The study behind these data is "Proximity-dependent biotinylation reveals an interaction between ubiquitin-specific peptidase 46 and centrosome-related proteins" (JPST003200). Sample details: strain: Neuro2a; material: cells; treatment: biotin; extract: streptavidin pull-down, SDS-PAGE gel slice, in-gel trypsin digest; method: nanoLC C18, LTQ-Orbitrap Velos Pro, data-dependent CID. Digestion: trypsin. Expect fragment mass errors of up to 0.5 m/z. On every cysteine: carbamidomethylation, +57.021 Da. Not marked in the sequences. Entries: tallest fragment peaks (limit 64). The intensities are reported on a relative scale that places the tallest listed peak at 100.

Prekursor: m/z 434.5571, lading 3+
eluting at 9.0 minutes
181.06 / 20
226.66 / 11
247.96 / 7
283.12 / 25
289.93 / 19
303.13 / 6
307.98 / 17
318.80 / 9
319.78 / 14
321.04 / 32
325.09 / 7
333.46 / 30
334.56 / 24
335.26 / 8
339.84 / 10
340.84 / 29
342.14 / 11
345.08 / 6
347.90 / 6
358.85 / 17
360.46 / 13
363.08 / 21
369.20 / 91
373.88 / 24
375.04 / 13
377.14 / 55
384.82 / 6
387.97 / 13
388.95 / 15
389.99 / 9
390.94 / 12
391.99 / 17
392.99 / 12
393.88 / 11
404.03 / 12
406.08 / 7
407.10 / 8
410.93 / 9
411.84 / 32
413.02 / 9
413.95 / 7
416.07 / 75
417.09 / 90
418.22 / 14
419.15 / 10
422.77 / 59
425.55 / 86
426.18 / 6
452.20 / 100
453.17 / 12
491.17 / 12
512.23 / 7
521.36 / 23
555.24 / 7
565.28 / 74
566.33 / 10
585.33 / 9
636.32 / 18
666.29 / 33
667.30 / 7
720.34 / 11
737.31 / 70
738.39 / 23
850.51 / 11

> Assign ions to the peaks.
y3 = 321.04; y4 = 452.20; y4^2 = 226.66; y5 = 565.28; y5^2 = 283.12; y6 = 636.32; y6^2 = 318.80; y9^2 = 521.36; b5 = 666.29; b6 = 737.31; b6^2 = 369.20; b7 = 850.51; b7^2 = 425.55; b8^2 = 491.17; y3-H2O = 303.13; y9-H2O^2 = 512.23; y4+i = 453.17; y5+i = 566.33; b5+i = 667.30; b6+i = 738.39

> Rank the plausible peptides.
  IFYNQAIMSSK (0.99)

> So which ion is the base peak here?
It is y4 at m/z 452.20: the last 4 residues (MSSK), charge 1+.

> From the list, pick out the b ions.
b5, b6, b7 and b8.

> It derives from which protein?
Methylcrotonoyl-CoA carboxylase beta chain, mitochondrial (Mccc2, Q3ULD5), residues 194 to 204.

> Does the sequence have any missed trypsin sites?
Zero missed sites.